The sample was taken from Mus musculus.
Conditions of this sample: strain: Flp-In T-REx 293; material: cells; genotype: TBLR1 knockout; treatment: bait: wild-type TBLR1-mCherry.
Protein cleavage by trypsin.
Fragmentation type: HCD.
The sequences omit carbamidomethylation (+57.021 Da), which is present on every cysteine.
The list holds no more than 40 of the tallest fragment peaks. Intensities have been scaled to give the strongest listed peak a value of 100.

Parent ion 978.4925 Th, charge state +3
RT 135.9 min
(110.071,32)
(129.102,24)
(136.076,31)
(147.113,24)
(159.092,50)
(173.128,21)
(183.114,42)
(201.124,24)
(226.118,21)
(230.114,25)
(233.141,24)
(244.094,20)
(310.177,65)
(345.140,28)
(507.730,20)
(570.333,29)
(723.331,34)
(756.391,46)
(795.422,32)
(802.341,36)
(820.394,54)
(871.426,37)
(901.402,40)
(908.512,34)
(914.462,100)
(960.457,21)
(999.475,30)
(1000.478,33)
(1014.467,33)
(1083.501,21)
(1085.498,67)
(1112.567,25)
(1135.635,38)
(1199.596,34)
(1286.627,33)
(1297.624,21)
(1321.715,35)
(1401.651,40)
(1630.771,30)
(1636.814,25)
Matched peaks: immonium H at 110.071; y1-H2O at 129.102; immonium Y at 136.076; y1 at 147.113; immonium W at 159.092; b8++ at 507.730; b6 at 723.331; y6 at 795.422; y7 at 908.512; b8 at 1014.467; b9 at 1085.498; y9 at 1135.635; b11 at 1297.624; y10 at 1321.715; y13 at 1636.814
Proposed peptide: [Acetyl]-VHTVEDYQAIVDAEWNILYDKLEK
Certainty: doubtful, 25%